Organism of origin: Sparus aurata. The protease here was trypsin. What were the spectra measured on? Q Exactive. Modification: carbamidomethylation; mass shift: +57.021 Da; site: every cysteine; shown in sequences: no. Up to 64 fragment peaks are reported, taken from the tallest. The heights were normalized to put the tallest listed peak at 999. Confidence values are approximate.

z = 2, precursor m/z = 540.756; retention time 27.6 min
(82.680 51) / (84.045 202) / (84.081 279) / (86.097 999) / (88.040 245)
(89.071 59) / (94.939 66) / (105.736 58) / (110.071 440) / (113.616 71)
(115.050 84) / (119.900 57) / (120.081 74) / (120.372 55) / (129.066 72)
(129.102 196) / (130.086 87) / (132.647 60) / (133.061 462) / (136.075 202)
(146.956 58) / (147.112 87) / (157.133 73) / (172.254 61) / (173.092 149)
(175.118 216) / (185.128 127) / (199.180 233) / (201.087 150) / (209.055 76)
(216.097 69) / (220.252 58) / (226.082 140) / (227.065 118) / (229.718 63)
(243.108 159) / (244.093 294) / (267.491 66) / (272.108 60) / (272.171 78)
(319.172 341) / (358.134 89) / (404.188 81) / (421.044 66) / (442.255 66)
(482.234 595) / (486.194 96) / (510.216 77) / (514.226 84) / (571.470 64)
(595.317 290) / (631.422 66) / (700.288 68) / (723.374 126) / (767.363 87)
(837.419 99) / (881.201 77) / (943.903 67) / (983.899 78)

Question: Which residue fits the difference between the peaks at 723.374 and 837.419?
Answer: Taking the difference yields 114.045, in agreement with asparagine (N), residue mass 114.043.

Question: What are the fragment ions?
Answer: immonium L/I at 86.097; y4 at 482.234; y3 at 319.172; b2 at 244.093; y5 at 595.317; a1 at 88.040; y1 at 175.118; immonium Y at 136.075; immonium Q-NH3 at 84.045; internal QN at 243.108; b2-H2O at 226.082; y6 at 723.374; b2-NH3 at 227.065; y7 at 837.419; b4 at 486.194; b3 at 358.134; a2 at 216.097

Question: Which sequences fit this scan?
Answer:
1) DQNQLYSGR	near certain, 99%

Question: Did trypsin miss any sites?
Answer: None present.

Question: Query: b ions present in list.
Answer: b2, b3 and b4.

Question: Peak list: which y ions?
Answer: y1, y3, y4, y5, y6 and y7.